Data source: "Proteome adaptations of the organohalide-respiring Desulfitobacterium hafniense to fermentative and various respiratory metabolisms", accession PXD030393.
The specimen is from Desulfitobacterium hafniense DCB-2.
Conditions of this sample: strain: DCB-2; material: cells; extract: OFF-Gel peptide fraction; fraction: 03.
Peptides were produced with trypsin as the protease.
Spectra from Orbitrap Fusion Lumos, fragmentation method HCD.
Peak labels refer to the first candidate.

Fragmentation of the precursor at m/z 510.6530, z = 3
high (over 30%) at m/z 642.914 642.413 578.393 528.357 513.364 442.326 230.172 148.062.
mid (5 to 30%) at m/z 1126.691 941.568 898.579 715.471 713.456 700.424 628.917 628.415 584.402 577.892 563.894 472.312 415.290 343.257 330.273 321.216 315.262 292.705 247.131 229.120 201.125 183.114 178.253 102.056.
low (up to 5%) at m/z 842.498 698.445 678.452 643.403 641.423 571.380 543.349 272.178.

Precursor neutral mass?
1528.937 Da, found by subtracting 1.00728 from the m/z and multiplying the difference by 3.

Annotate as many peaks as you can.
528.36 -> b7++, 513.36 -> b3+, 642.91 -> b9++ isotope, 230.17 -> tag ion, 642.41 -> b9++, 148.06 -> y1+, 442.33 -> b2+, 578.39 -> b8++ isotope, 577.89 -> b8++, 343.26 -> b1+, 472.31 -> int(GGK(+229.16)), 247.13 -> y2+, 584.40 -> b4+, 315.26 -> a1+, 102.06 -> imm E, 229.12 -> y2-H2O+, 415.29 -> int(GK(+229.16)), 543.35 -> int(AGGK(+229.16)), 641.42 -> b5+, 571.38 -> int(GGK(+229.16)V), 643.40 -> int(GK(+229.16)VE), 698.45 -> b6+

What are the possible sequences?
(+229.16)-IVAAGGK(+229.16)VEVE
Confidence: firm
Next best: n/a